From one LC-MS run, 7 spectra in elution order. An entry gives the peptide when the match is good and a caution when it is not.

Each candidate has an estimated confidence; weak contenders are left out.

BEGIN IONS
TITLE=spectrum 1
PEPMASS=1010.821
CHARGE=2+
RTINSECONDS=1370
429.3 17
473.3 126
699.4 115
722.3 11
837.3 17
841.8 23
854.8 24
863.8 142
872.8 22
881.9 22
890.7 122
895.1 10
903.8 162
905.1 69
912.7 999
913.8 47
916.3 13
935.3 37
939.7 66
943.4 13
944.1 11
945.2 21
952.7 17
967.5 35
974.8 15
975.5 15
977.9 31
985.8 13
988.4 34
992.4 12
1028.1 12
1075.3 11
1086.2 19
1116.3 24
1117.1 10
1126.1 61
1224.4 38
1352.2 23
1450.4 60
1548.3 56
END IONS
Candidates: unassigned

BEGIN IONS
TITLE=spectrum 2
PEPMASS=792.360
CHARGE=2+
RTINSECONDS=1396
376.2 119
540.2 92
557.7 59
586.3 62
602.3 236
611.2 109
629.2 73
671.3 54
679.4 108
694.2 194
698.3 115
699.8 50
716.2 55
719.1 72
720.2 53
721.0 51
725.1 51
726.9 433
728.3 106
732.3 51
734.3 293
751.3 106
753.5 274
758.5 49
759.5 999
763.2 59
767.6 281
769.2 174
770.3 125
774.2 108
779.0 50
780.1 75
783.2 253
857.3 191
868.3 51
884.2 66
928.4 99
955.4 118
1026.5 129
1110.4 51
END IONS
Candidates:
1) [TMT6plex]-ENT[Phospho]DY[Phospho]PVK[TMT6plex] - 35%
Peak labels: y1 376.2, b4 769.2, b4-H3PO4 671.3, b4-H2O 751.3, b7-H3PO4 1110.4, precursor-H2O(2+) 783.2

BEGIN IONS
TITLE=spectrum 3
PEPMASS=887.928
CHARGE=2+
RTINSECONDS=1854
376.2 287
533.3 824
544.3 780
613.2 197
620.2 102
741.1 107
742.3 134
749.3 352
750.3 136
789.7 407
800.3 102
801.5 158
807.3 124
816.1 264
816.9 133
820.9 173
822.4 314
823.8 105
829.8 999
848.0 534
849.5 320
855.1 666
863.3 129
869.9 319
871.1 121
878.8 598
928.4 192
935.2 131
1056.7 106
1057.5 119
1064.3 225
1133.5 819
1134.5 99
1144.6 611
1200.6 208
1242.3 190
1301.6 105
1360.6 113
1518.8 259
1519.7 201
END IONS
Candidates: no reliable match

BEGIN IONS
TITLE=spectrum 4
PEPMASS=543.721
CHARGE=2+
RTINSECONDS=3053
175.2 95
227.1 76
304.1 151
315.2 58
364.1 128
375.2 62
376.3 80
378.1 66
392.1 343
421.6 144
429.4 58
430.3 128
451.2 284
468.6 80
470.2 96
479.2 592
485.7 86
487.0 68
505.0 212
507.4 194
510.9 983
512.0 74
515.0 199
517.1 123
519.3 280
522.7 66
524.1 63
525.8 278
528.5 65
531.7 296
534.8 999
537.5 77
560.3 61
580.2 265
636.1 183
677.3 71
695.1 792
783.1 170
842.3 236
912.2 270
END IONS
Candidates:
1) [Acetyl]-SDFDEFER - 99%
Explained intensity: 58%
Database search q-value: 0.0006
Organism: Homo sapiens
Peak labels: y1 175.2, y2 304.1, y3 451.2, y4 580.2, y5 695.1, y6 842.3, y6(2+) 421.6, y7(2+) 479.2, b3 392.1, b4 507.4, b5 636.1, b6 783.1, b7 912.2, y5-H2O 677.3, b2-H2O 227.1, a3 364.1, precursor-H2O(2+) 534.8

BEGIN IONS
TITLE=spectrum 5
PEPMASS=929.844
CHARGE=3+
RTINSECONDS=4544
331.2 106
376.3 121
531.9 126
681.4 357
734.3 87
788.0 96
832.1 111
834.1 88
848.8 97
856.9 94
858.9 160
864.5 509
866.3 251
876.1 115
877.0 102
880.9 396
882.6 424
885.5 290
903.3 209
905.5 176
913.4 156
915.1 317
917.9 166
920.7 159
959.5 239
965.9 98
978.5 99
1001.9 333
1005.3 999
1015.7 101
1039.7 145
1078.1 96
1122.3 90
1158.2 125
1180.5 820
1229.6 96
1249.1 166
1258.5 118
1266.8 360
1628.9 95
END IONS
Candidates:
1) [TMT6plex]-TPALS[Phospho]PQRPLTTQQPQSGTLK[TMT6plex] - 90%
Explained intensity: 45%
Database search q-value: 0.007
Organism: Homo sapiens
Peak labels: y1 376.3, y5 734.3, y7 959.5, y16(2+) 1005.3, y19(2+) 1180.5, b1 331.2, b6 876.1, b14(2+) 915.1, y17-H3PO4(2+) 1039.7, b5-H3PO4 681.4, b8-H3PO4(2+) 531.9, b14-H3PO4(2+) 866.3, b16-H3PO4(2+) 978.5, y20(2+) or a9 1229.6

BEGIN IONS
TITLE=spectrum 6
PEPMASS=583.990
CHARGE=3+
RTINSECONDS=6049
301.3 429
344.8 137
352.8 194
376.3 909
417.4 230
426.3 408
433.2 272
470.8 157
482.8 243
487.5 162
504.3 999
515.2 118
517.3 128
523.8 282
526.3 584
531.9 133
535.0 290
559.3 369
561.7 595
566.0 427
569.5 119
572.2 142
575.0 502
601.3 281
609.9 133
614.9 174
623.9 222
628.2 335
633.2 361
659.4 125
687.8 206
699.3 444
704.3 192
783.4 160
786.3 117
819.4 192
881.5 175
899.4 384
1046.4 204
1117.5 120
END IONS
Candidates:
1) [TMT6plex]-PGEEGTVM[Oxidation]SLAGK[TMT6plex] - 30%
2) [TMT6plex]-DC[Carbamidomethyl]GAAAEPFLLK[TMT6plex] - 25%
Peak labels (first sequence): y1 376.3, y2 433.2, y3 504.3, y5 704.3, y5(2+) 352.8, y6(2+) 426.3, y8(2+) 526.3, b5 699.3, b7 899.4, b8 1046.4, b8(2+) 523.8, b10(2+) 623.9, b11(2+) 659.4, b12(2+) 687.8, y6-H2O(2+) 417.4, y8-H2O(2+) 517.3, b10-H2O(2+) 614.9

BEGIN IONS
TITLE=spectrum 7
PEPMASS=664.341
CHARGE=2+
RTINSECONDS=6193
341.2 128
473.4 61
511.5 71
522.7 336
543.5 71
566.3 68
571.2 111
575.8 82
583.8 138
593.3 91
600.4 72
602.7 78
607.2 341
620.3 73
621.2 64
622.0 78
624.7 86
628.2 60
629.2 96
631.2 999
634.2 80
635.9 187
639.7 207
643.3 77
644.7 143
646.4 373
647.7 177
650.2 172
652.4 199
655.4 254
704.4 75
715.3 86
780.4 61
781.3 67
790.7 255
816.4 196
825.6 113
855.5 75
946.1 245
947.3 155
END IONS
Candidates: unassigned

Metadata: The biological material was derived from Homo sapiens. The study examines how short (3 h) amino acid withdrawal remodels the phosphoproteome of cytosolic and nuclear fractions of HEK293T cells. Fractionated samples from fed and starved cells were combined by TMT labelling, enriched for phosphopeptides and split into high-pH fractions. Experimental condition: strain: HEK293T; material: cells; extract: phosphopeptide enrichment (Fe-NTA); fraction: 1. Digestion protease: trypsin. Setup: Orbitrap Fusion Lumos, CID. Fragment m/z values are accurate only to about 0.5.